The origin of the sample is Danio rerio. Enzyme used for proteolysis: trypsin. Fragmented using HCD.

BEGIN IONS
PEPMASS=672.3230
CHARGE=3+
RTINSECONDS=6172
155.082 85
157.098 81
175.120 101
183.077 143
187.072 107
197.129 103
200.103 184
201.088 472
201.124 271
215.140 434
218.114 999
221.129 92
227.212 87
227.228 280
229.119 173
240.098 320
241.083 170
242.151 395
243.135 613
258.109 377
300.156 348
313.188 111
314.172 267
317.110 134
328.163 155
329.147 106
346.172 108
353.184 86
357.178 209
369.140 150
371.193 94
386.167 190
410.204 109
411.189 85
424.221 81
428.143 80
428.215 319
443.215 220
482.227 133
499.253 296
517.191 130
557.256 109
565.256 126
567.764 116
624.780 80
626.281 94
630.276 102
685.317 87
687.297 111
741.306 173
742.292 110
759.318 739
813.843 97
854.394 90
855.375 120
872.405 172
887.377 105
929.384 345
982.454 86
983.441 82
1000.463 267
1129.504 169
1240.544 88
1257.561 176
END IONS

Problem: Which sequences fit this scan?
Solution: LEAESNDLQEQIADLQAQ - 0.99

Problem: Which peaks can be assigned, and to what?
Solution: 187.072 internal AD, 200.103 y(2)-H2O, 201.088 y(2)-NH3, 201.124 internal DL-CO, 215.140 a(2), 218.114 y(2), 229.119 internal DL, 240.098 internal QE-H2O, 242.151 internal LQ, 243.135 b(2), 258.109 internal QE, 300.156 internal IAD, 313.188 internal QIA, 314.172 b(3), 317.110 internal SND, 328.163 y(3)-H2O, 329.147 y(3)-NH3, 346.172 y(3), 353.184 internal LQE-H2O, 357.178 internal DLQ, 371.193 internal LQE, 386.167 internal QEQ, 428.215 internal QIAD, 443.215 b(4), 499.253 internal LQEQ, 557.256 y(5)-NH3, 626.281 b(6)-H2O, 741.306 b(7)-H2O, 742.292 b(7)-NH3, 759.318 b(7), 854.394 b(8)-H2O, 855.375 b(8)-NH3, 872.405 b(8), 982.454 b(9)-H2O, 983.441 b(9)-NH3, 1000.463 b(9), 1129.504 b(10), 1240.544 b(11)-NH3, 1257.561 b(11)

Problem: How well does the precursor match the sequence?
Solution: The calculated m/z equals 672.3236; accordingly, the error equals -1.0 ppm.

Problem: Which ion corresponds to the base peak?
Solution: m/z 218.114 is identified as y(2), representing the last 2 residues (AQ), charge 1+.

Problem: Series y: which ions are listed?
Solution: y2 and y3.

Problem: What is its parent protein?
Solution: Myosin-11a isoform X1 (myh11a, A0A8M9QFE6), residues 1067 to 1084.